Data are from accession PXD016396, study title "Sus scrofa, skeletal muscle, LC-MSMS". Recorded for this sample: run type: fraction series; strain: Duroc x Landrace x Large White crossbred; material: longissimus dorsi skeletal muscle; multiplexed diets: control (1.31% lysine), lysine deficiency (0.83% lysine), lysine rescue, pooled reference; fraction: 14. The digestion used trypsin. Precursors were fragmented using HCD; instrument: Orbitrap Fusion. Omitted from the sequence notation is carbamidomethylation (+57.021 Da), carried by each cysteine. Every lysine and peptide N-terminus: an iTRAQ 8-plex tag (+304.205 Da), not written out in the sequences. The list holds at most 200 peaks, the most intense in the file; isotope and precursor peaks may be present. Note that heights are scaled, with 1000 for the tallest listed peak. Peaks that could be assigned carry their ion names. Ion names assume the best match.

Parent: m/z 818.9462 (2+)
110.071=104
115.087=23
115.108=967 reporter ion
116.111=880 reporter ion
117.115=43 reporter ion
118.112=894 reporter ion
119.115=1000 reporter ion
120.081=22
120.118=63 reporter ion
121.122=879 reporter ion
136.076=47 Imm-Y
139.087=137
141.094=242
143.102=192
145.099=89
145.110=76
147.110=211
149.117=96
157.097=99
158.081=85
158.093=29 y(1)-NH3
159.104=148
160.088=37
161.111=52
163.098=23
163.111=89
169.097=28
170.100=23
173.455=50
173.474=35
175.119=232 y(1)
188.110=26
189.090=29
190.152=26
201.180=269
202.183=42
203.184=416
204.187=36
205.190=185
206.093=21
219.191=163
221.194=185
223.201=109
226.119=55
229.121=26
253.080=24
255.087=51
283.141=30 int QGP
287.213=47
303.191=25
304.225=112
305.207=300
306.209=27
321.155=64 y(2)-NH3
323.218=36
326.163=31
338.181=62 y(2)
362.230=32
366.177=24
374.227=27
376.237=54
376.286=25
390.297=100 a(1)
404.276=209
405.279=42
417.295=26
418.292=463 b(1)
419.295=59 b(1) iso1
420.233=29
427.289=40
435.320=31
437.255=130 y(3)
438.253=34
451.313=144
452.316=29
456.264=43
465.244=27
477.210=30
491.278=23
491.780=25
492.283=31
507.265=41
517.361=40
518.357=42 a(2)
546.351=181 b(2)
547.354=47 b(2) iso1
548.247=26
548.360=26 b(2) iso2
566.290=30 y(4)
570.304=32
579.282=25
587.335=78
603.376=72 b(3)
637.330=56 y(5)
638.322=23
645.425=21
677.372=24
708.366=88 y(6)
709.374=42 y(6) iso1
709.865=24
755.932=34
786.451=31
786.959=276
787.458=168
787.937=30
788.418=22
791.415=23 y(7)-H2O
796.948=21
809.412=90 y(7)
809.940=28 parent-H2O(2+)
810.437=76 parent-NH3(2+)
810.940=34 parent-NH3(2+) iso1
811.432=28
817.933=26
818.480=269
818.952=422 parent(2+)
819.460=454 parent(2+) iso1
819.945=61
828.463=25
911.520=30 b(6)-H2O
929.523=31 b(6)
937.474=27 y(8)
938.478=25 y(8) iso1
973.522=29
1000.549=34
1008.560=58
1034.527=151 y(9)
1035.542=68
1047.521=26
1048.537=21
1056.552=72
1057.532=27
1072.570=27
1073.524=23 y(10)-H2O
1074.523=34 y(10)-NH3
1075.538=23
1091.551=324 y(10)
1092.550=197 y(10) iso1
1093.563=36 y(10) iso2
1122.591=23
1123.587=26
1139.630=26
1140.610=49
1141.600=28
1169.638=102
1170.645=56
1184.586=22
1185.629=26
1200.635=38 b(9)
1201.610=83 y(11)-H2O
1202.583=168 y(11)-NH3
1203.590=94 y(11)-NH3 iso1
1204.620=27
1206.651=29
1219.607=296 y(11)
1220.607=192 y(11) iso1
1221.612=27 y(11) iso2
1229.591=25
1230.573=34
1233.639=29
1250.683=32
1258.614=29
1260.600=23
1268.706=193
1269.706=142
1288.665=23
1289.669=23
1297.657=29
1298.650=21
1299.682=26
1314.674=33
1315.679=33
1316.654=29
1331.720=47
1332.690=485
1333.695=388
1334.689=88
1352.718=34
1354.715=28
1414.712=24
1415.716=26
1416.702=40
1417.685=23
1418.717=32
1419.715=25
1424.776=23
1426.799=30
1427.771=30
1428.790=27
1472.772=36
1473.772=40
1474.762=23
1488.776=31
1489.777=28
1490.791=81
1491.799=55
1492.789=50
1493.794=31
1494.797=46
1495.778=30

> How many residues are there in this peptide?
The peptide is 12 residues long.

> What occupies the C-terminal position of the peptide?
Arginine, i.e. R.

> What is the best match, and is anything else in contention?
- LQGPQTAAEVYR, probability 99%

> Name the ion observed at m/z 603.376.
m/z 603.376: b(3), the first 3 residues (LQG), charge 1+.

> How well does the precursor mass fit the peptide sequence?
theoretical_mz=818.9516; error=-6.6 ppm.